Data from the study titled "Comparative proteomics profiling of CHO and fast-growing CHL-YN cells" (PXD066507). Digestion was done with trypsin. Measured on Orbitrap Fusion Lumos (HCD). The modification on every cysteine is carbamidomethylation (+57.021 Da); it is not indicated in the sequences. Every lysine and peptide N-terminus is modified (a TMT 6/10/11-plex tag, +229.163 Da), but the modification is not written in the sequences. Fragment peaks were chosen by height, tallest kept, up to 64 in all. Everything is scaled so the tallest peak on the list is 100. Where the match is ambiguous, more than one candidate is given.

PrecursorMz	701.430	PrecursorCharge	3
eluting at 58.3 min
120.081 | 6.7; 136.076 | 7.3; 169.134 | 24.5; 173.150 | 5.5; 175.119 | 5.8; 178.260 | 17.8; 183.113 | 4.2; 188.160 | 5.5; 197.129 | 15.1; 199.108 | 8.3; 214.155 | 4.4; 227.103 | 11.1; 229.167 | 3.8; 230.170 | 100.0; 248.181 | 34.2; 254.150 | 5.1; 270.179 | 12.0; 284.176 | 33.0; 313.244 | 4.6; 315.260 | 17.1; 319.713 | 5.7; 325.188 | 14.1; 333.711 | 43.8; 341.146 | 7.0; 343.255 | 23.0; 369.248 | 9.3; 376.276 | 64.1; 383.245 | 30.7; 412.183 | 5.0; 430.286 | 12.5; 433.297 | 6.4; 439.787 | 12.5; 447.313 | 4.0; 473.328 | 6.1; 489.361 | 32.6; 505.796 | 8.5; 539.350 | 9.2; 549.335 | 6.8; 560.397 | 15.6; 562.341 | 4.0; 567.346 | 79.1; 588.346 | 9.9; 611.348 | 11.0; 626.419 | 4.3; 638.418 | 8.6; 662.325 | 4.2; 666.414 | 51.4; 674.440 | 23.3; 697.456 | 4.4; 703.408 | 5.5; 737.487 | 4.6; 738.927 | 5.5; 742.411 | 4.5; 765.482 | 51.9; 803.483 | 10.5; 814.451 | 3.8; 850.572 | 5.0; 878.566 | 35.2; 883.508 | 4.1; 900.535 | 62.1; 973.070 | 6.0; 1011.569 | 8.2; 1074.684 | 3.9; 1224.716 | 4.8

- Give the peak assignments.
  cleaved tag = 230.170, b3 = 567.346, y1 = 376.276, y6 = 900.535, b5 = 765.482, b4 = 666.414, b4²⁺ = 333.711, b6 = 878.566, b3²⁺ = 284.176, y2 = 489.361, b5²⁺ = 383.245, internal PV-CO = 169.134, y4 = 674.440, b1 = 343.255, a1 = 315.260, y3 = 560.397, internal PV = 197.129, internal PVQ = 325.188, b6²⁺ = 439.787, b2 = 430.286, internal PE = 227.103, y5 = 803.483, a3 = 539.350, a4 = 638.418, y7-H2O²⁺ = 505.796, internal PE-CO = 199.108, y7-NH3 = 1011.569, internal PEN = 341.146, b3-H2O = 549.335, a6 = 850.572, internal PENA = 412.183, y9 = 1224.716, a5 = 737.487, y6-NH3 = 883.508, b8 = 1074.684

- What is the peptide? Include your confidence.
  ISHVVLPVQPENALK
Probability correct: 99%

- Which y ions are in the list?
  y1, y2, y3, y4, y5, y6 and y9.

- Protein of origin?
  Torsin-1A-interacting protein 1 (Tor1aip1, A0A9J7G567), residues 575 to 589; the same sequence is also encoded elsewhere (other genes: 1).

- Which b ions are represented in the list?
  b1, b2, b3, b4, b5, b6 and b8.